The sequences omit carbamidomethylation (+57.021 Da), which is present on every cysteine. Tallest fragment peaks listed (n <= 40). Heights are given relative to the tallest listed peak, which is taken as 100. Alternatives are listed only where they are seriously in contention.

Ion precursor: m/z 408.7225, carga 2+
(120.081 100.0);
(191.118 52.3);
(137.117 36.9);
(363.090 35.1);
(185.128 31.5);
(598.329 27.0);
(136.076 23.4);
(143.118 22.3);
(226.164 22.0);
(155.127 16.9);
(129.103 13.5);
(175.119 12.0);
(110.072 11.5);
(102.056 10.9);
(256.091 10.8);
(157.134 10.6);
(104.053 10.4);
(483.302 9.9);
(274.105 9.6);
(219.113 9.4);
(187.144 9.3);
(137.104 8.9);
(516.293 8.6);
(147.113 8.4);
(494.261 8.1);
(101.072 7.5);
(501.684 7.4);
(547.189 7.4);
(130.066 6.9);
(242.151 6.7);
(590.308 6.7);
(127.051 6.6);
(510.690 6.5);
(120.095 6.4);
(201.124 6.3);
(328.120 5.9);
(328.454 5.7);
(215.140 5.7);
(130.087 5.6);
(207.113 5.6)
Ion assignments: 120.081 = immonium F | 137.117 = y1-H2O | 155.127 = y1 | 191.118 = a2 | 219.113 = b2 | 226.164 = y2 | 242.151 = int(AVA) | 256.091 = int(DSA-H2O) | 274.105 = int(DSA) | 483.302 = y5 | 598.329 = y6
Peptide call: AFDSAVAK[Label:13C(6)15N(2)]
Estimated probability: 0.98
Mods: a heavy SILAC label on K8
Molecular formula: C30[13C]6H57N7[15N]2O12
Monoisotopic mass: 815.4269 Da
Error: +4.4 ppm
Share of listed intensity explained: 49%
Backbone bonds with an ion: 4 of 7
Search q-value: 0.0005
Source protein: MICOS complex subunit MIC60 (IMMT, Q16891)
Measured neutral mass: 815.430 Da

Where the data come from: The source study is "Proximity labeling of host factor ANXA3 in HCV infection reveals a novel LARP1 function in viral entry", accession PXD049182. Recorded for this sample: organism: Homo sapiens; hepatitis C virus; strain: Huh7.5; material: cell lysate streptavidin pull-down; extract: biotinylated proteins, streptavidin enrichment, in-gel trypsin digest. The proteins were cleaved with trypsin. Fragment spectra were generated by HCD and measured on Q Exactive.